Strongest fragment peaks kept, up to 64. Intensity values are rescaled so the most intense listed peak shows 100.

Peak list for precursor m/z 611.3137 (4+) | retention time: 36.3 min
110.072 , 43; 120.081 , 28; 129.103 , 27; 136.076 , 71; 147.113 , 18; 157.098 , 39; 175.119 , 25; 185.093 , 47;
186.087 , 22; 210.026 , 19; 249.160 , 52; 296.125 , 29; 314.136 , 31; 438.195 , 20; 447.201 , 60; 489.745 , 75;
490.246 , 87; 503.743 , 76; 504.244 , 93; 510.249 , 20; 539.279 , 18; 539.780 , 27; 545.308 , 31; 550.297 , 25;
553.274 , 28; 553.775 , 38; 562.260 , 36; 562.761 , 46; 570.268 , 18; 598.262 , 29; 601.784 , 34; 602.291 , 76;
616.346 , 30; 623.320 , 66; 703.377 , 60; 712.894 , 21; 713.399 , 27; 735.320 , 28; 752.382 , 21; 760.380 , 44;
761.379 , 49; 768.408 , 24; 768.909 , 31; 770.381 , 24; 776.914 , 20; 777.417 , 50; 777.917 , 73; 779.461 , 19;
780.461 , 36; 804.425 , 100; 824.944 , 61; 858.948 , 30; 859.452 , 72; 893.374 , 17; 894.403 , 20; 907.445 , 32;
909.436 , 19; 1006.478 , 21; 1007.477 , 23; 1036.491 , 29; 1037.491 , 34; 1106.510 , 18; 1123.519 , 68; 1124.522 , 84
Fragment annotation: 110.072 (Imm-H), 175.119 (y1), 510.249 (b4), 545.308 (y4), 616.346 (y5), 703.377 (y6), 752.382 (b6), 761.379 (b13-H2O^2), 770.381 (b13^2), 804.425 (y7)
Best candidate: VC(+57.02)HLLEGEKTID(+57.02)SVTSAQELR 0.15 or VC(+57.02)HLLEGE(+57.02)KTIDSVTSAQELR 0.10 or VC(+57.02)HLLEGEK(+57.02)TIDSVTSAQELR 0.10 or anything else 0.65

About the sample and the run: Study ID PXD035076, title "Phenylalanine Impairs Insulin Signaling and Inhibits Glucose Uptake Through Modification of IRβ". Species of origin: Homo sapiens. Conditions of this sample: strain: HepG2; material: cells; genotype: ectopic expression of FLAG-tagged insulin receptor; extract: anti-FLAG immunoprecipitation of insulin receptor, on-bead trypsin digest. Enzyme: trypsin. Data were collected with HCD fragmentation on Orbitrap Fusion Lumos.